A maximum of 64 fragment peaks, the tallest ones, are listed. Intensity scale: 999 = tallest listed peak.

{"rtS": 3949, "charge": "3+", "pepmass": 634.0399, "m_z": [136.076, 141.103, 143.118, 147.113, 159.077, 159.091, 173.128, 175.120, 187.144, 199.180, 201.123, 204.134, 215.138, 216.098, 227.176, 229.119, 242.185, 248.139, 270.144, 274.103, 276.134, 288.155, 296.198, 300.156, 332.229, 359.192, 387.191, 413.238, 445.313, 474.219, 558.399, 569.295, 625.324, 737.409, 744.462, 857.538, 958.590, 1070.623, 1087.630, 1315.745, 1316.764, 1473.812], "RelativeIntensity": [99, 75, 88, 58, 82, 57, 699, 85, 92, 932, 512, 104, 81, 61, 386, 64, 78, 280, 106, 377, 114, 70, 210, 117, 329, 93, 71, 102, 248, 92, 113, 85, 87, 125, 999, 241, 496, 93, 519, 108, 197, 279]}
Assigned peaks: 147.113 (y1), 332.229 (y2), 445.313 (y3), 558.399 (y4), 744.462 (y6), 857.538 (y7), 958.590 (y8), 1087.630 (y9), 1315.745 (y11), 1473.812 (y13), 737.409 (y13²⁺), 227.176 (b2), 296.198 (b3-H2O), 199.180 (a2), 159.077 (internal SA), 173.128 (internal LS-CO), 187.144 (internal TI-CO), 201.123 (internal LS), 215.138 (internal TI), 229.119 (internal DI), 270.144 (internal SIS-H2O), 274.103 (internal SAD), 288.155 (internal SIS), 300.156 (internal ADI), 359.192 (internal SISA), 413.238 (internal IGEI)
Candidate sequences:
1. ILSISADIETIGEILK[Carbamidomethyl]K, possible, 60%
2. ILSISADIETIGEILKK[Carbamidomethyl], unlikely, 15%
Too few site-determining ions to place the modification firmly.

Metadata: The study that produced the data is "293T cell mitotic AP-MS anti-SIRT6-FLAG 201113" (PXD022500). Species of origin: Homo sapiens. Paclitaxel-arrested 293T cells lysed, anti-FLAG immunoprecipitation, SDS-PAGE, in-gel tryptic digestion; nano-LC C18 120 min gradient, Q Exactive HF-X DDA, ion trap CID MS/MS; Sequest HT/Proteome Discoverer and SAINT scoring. Experimental condition: strain: HEK293T; material: cells; treatment: paclitaxel (mitotic arrest); time: mitosis; medium: DMEM with 10% fetal bovine serum; extract: anti-FLAG immunoprecipitation, in-gel digest. The protease here was trypsin. Fragmented by HCD.